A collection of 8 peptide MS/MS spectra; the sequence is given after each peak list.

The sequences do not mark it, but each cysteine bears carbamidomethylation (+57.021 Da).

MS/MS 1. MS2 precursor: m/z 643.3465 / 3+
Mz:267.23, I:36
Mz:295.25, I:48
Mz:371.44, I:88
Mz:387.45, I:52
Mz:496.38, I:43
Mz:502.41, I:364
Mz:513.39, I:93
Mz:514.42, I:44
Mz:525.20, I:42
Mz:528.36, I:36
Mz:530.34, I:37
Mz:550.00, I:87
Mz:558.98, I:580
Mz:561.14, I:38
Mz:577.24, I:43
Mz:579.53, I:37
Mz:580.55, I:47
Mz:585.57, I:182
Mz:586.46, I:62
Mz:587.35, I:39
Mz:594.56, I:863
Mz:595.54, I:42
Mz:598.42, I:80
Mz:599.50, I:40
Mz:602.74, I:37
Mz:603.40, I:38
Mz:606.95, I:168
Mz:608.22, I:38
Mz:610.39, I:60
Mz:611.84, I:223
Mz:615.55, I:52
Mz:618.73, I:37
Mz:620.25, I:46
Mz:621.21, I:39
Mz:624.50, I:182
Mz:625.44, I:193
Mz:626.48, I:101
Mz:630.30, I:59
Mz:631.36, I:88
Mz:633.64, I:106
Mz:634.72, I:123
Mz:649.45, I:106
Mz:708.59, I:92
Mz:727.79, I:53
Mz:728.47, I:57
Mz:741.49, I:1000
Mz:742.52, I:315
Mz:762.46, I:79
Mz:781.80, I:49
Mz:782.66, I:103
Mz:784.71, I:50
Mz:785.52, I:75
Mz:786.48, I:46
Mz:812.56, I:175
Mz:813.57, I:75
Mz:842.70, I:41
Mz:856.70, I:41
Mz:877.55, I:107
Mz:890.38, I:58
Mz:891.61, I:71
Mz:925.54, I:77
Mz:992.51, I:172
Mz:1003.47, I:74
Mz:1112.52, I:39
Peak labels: 513.39 [y5], 741.49 [y7], 371.44 [y7^2], 812.56 [y8], 925.54 [y9], 603.40 [b5], 890.38 [b8], 1003.47 [b9], 502.41 [b9^2], 558.98 [b10^2], 594.56 [b11^2], 708.59 [b13^2], 785.52 [b15^2], 496.38 [y5-NH3], 550.00 [b10-H2O^2], 585.57 [b11-H2O^2], 742.52 [y7+i], 813.57 [y8+i]
Peptide candidates:
#1 QEVDMSSLILAPMPGVLK - firm
Calculated monoisotopic mass: 1927.0159 Da
Mass error: +0.9 ppm
Backbone bonds with an ion: 7 of 17

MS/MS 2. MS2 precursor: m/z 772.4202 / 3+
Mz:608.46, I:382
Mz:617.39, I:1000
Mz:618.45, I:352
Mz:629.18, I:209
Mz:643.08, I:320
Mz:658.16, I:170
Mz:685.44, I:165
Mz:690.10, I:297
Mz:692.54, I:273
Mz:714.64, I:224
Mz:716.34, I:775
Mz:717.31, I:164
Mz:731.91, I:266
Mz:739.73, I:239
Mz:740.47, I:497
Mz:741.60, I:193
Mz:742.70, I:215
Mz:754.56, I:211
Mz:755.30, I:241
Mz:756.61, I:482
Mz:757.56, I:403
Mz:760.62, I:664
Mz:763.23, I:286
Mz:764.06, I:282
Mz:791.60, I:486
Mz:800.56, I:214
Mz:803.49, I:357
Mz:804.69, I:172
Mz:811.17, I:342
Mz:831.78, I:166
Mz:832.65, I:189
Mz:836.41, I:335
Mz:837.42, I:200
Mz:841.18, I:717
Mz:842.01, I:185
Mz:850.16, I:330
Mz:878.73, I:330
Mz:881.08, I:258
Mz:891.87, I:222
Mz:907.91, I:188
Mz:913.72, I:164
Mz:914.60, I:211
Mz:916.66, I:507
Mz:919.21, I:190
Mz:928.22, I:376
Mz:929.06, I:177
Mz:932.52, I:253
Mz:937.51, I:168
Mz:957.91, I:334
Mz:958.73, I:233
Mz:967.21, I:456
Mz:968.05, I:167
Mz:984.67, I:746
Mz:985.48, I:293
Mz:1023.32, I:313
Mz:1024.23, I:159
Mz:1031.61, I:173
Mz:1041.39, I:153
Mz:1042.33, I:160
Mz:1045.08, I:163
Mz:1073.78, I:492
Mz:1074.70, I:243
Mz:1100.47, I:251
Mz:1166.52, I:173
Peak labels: 617.39 [y6], 716.34 [y7], 803.49 [y8], 932.52 [y9], 1031.61 [y10], 881.08 [y17^2], 916.66 [y18^2], 967.21 [y19^2], 643.08 [b13^2], 692.54 [b14^2], 800.56 [b16^2], 850.16 [b17^2], 878.73 [b18^2], 928.22 [b19^2], 984.67 [b20^2], 618.45 [y6+i], 717.31 [y7+i]
Peptide candidates:
#1 VGILTADTDNKGVVESVGVLNSK - firm
Calculated monoisotopic mass: 2314.2380 Da
Mass error: +0.3 ppm
Backbone bonds with an ion: 11 of 22

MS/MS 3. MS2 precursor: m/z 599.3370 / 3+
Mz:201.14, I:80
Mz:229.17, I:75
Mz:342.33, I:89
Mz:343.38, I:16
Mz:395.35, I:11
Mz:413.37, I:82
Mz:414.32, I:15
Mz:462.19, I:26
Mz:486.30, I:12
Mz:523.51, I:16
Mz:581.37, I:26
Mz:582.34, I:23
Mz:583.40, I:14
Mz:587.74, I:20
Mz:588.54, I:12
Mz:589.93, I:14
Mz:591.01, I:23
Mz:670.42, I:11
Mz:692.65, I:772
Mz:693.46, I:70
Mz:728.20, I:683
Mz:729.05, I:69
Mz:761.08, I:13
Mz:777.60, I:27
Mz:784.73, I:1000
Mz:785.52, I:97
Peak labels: 692.65 [y13^2], 462.19 [y13^3], 728.20 [y14^2], 784.73 [y15^2], 229.17 [b2], 342.33 [b3], 413.37 [b4], 201.14 [a2], 414.32 [b4+i]
Peptide candidates:
#1 DLLAPITGITSVPSFHK - good
Calculated monoisotopic mass: 1794.9880 Da
Mass error: +0.7 ppm
Backbone bonds with an ion: 3 of 16

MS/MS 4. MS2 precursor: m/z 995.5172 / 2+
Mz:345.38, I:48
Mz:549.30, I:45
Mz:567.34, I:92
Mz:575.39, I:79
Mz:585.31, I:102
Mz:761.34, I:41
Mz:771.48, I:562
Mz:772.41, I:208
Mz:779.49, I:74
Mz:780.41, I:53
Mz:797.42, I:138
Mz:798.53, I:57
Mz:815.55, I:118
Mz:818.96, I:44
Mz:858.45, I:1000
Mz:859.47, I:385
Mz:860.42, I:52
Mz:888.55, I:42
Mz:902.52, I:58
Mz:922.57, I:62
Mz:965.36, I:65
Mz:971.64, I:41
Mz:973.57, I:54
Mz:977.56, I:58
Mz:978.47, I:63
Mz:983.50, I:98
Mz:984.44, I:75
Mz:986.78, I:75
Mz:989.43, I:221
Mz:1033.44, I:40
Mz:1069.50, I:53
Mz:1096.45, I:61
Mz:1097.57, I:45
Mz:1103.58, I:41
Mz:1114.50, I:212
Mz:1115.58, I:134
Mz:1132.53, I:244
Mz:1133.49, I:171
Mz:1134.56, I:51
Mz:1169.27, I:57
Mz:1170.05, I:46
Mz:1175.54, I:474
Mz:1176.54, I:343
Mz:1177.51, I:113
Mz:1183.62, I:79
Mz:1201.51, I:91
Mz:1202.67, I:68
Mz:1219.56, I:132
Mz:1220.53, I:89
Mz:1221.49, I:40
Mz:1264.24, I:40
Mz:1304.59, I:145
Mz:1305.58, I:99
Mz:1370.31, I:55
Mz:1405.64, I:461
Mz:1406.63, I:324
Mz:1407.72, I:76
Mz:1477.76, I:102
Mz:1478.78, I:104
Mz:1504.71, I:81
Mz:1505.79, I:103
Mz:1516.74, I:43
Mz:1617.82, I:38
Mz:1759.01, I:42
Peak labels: 575.39 [y5], 771.48 [y7], 858.45 [y8], 989.43 [y9], 1175.54 [y10], 1304.59 [y11], 1405.64 [y12], 1504.71 [y13], 585.31 [b6], 815.55 [b8], 1132.53 [b10], 1219.56 [b11], 1516.74 [b14], 1759.01 [b16], 567.34 [b6-H2O], 797.42 [b8-H2O], 983.50 [b9-H2O], 1114.50 [b10-H2O], 1201.51 [b11-H2O], 973.57 [a9], 772.41 [y7+i], 798.53 [b8-H2O+i], 859.47 [y8+i], 984.44 [b9-H2O+i], 1115.58 [b10-H2O+i], 1133.49 [b10+i], 1176.54 [y10+i], 1202.67 [b11-H2O+i], 1220.53 [b11+i], 1305.58 [y11+i], 1406.63 [y12+i]
Peptide candidates:
#1 TTGLLVTEWMSPVTELGR - firm
Calculated monoisotopic mass: 1989.0241 Da
Mass error: -2.1 ppm
Backbone bonds with an ion: 10 of 17

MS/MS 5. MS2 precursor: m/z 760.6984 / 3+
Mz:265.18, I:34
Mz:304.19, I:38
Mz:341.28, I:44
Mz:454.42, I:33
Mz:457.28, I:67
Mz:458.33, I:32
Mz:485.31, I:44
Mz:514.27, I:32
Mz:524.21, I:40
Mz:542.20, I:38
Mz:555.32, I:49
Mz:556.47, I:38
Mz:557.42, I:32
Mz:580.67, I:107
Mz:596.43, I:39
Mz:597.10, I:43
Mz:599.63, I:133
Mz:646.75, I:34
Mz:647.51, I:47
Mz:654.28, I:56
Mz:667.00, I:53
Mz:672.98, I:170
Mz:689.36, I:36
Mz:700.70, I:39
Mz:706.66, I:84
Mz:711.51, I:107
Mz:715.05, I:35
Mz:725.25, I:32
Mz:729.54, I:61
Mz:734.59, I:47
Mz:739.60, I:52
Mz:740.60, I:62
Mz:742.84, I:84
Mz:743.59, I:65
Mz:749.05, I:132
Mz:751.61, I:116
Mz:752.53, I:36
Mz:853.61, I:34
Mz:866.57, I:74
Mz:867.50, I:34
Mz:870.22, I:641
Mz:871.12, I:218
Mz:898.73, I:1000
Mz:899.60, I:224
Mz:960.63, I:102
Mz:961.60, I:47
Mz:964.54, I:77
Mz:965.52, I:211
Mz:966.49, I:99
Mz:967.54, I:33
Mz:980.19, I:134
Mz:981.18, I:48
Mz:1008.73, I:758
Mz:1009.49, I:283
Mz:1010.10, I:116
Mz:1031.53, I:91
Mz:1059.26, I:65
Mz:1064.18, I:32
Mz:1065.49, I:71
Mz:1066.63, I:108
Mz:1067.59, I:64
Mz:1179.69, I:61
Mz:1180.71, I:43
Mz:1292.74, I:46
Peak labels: 729.54 [y7], 866.57 [y8], 965.52 [y9], 596.43 [y11^2], 711.51 [y13^2], 870.22 [y16^2], 580.67 [y16^3], 898.73 [y17^2], 599.63 [y17^3], 980.19 [y18^2], 1008.73 [y19^2], 672.98 [y19^3], 706.66 [y20^3], 265.18 [b2], 485.31 [b4], 542.20 [b5], 304.19 [b3-H2O], 524.21 [b5-H2O], 1010.10 [b19-H2O^2], 867.50 [y8+i], 966.49 [y9+i]
Peptide candidates:
#1 YTGYGPGYDDIIVHGDLEAPK - firm
Calculated monoisotopic mass: 2279.0746 Da
Mass error: -0.6 ppm
Backbone bonds with an ion: 10 of 20

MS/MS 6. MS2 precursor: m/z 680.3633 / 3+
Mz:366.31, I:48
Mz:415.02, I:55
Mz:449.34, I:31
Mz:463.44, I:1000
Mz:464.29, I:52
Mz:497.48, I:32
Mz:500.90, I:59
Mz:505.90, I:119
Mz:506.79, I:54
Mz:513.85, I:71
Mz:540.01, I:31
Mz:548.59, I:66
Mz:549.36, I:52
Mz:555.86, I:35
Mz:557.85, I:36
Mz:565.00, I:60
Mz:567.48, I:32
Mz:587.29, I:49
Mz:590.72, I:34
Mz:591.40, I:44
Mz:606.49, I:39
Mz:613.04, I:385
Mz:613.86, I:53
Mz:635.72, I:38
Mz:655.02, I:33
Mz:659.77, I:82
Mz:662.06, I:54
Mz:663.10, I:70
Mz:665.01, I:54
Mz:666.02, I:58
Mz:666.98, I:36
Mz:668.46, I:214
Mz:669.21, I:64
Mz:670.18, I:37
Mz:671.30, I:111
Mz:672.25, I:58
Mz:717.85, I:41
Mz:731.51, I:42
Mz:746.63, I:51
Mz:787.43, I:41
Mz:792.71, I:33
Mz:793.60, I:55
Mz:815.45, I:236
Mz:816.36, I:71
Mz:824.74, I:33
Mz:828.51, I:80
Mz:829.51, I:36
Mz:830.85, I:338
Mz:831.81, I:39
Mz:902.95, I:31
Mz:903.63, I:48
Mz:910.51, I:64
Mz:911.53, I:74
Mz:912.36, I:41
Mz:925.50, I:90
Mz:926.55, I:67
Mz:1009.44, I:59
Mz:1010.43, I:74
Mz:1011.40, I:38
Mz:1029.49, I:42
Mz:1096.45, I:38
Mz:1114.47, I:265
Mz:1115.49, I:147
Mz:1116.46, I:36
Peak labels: 828.51 [y7], 925.50 [y8], 463.44 [y8^2], 671.30 [y12^2], 1114.47 [b11], 829.51 [y7+i], 926.55 [y8+i], 1115.49 [b11+i]
Peptide candidates:
#1 DTPSTPVQNSSPITTPKIR - good
Calculated monoisotopic mass: 2038.0695 Da
Mass error: -0.7 ppm
Backbone bonds with an ion: 3 of 18

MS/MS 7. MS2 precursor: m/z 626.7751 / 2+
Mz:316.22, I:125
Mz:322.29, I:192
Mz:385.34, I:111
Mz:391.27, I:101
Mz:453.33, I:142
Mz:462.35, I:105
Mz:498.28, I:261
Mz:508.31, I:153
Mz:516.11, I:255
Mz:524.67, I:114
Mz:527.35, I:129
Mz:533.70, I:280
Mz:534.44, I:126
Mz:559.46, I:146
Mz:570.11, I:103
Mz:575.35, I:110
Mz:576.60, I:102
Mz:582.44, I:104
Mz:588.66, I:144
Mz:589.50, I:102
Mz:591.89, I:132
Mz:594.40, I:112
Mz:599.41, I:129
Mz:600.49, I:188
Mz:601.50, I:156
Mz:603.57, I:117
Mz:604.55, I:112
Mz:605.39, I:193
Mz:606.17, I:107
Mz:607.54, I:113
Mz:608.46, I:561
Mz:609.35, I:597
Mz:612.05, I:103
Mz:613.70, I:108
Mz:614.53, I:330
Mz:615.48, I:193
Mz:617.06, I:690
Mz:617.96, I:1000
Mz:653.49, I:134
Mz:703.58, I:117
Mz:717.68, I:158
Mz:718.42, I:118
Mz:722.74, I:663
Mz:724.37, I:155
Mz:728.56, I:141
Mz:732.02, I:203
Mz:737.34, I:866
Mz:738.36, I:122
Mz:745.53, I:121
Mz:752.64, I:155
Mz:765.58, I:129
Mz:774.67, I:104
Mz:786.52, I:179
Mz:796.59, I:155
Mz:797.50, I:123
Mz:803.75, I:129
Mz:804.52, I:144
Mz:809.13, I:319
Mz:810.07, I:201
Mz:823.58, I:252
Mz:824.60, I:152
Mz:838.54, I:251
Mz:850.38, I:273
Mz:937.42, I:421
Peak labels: 322.29 [y2], 508.31 [y4], 737.34 [y6], 850.38 [y7], 937.42 [y8], 316.22 [b3], 516.11 [b5], 617.96 [precursor-H2O^2], 738.36 [y6+i]
Peptide candidates:
#1 DAESLDNGEFR - firm
Calculated monoisotopic mass: 1251.5368 Da
Mass error: -0.9 ppm
Backbone bonds with an ion: 5 of 10

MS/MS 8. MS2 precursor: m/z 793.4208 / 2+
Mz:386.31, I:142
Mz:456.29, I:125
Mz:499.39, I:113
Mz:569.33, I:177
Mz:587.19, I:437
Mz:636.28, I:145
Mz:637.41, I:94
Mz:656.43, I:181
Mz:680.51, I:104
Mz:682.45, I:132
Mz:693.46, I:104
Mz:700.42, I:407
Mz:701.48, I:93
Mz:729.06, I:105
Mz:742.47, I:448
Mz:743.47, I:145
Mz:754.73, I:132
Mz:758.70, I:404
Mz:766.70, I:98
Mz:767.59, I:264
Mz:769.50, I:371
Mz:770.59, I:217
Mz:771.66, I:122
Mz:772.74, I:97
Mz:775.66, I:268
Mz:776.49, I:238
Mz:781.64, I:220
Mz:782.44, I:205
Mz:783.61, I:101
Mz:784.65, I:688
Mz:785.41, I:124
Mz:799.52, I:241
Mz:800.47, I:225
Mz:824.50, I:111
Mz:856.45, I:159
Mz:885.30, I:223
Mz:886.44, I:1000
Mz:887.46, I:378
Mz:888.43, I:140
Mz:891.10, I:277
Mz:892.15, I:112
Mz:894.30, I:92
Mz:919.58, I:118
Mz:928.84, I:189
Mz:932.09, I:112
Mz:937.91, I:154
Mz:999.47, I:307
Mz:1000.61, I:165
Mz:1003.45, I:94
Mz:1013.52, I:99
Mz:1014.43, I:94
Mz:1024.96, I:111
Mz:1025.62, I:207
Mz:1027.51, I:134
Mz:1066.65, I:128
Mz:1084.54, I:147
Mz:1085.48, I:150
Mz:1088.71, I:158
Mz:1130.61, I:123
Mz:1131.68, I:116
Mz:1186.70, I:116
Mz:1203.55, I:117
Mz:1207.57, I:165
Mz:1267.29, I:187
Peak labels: 742.47 [y6], 799.52 [y7], 886.44 [y8], 999.47 [y9], 1130.61 [y10], 680.51 [y13^2], 456.29 [b5], 587.19 [b6], 700.42 [b7], 386.31 [y3-NH3], 569.33 [b6-H2O], 682.45 [b7-H2O], 769.50 [b8-H2O], 784.65 [precursor-H2O^2], 701.48 [b7+i], 743.47 [y6+i], 770.59 [b8-H2O+i], 887.46 [y8+i], 1000.61 [y9+i]
Peptide candidates:
#1 LLSAAMISGPQNDLR - good
Calculated monoisotopic mass: 1584.8294 Da
Mass error: -1.5 ppm
Backbone bonds with an ion: 6 of 14

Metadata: Biological source: Magallana gigas. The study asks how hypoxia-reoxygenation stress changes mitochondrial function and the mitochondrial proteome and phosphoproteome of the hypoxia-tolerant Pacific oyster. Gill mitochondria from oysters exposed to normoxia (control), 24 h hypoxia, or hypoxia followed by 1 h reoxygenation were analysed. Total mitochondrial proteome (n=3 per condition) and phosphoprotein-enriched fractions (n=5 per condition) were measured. Cleavage enzyme: trypsin. MS2 resolution: low (0.5 m/z tolerance).